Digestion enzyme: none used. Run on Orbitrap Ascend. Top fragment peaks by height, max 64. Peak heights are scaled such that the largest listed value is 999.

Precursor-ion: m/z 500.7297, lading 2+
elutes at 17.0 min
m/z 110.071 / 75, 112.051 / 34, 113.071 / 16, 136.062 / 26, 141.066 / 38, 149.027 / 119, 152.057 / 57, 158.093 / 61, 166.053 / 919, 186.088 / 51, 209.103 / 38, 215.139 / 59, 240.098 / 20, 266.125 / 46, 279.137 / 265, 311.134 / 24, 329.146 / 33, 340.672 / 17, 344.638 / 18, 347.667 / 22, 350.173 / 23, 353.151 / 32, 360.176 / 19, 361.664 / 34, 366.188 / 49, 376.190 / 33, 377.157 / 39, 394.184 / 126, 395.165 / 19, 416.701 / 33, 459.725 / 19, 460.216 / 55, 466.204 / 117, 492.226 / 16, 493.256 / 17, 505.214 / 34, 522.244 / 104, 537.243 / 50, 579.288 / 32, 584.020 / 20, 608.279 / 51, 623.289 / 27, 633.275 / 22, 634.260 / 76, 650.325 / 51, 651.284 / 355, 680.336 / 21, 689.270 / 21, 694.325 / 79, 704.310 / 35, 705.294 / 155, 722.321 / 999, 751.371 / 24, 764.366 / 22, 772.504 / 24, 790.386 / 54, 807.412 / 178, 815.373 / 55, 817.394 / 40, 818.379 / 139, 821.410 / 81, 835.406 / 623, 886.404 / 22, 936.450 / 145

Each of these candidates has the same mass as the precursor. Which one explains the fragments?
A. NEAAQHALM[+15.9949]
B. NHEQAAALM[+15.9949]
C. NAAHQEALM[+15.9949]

NAAHQEALM[+15.9949], choice C. For the b and y ions, the match counts are 8 for A, 8 for B and 12 for C.

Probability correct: 99%
Assignments: 110.071 (immonium H); 158.093 (a2+); 166.053 (y1+); 186.088 (b2+); 209.103 (int(AH)); 215.139 (y2-CH4SO+); 240.098 (b3-NH3+); 266.125 (int(HQ)); 279.137 (y2+); 311.134 (int(QEA-H2O)); 329.146 (int(QEA)); 350.173 (y3+); 353.151 (b7-NH3++); 361.664 (b7++); 366.188 (a4+); 377.157 (b4-NH3+); 394.184 (b4+); 395.165 (int(HQE)); 466.204 (int(AHQE)); 505.214 (b5-NH3+); 522.244 (b5+); 623.289 (a6+); 633.275 (b6-H2O+); 634.260 (b6-NH3+); 651.284 (b6+); 680.336 (y6-CH4SO+); 694.325 (a7+); 704.310 (b7-H2O+); 705.294 (b7-NH3+); 722.321 (b7+); 751.371 (y7-CH4SO+); 807.412 (a8+); 815.373 (y7+); 817.394 (b8-H2O+); 818.379 (b8-NH3+); 835.406 (b8+); 886.404 (y8+)